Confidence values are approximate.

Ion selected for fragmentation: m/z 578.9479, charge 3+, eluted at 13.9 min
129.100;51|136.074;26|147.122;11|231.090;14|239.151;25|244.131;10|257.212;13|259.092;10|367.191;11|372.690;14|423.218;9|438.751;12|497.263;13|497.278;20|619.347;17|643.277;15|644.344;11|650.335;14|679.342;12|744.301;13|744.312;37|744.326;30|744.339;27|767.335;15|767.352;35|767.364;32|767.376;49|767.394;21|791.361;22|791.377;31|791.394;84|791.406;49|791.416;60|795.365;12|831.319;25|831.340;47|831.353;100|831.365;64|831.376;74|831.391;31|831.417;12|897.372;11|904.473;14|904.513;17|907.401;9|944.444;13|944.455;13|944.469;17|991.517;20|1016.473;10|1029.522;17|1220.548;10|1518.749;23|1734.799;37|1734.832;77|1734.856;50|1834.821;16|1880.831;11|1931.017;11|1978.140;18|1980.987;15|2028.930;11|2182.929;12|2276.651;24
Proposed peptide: TDGKIEFISTM[+15.9949]EGYK (firm, 99%)
PTMs: oxidation on M11
Molecular formula: C76H119N17O27S
Calculated mass: 1733.8182 Da
Precursor error: +2.1 ppm
Intensity explained: 29%
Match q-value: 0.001
Protein's organism: Homo sapiens
Peak assignments:
immonium Y: 136.074
y3: 367.191
b5-H2O: 497.278
y5: 643.277
y6: 744.326
y7-CH4SO: 767.352
b7: 791.394
y7: 831.353
b8: 904.473
y8: 944.444
b9: 991.517
y10: 1220.548
y13: 1518.749
parent: 1734.832

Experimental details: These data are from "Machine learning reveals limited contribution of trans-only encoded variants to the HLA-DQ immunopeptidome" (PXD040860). The sample derives from Homo sapiens. Recorded for this sample: run type: fraction series; strain: IHW09090; material: HLA-homozygous B lymphoblastoid cells; medium: RPMI with 15% fetal bovine serum and sodium pyruvate; extract: HLA-DQ-bound peptides (SPVL3 antibody affinity eluate); fraction: RP-HPLC fraction 22. Which protease was used? None; the peptides were measured undigested. Which instrument? TripleTOF 5600.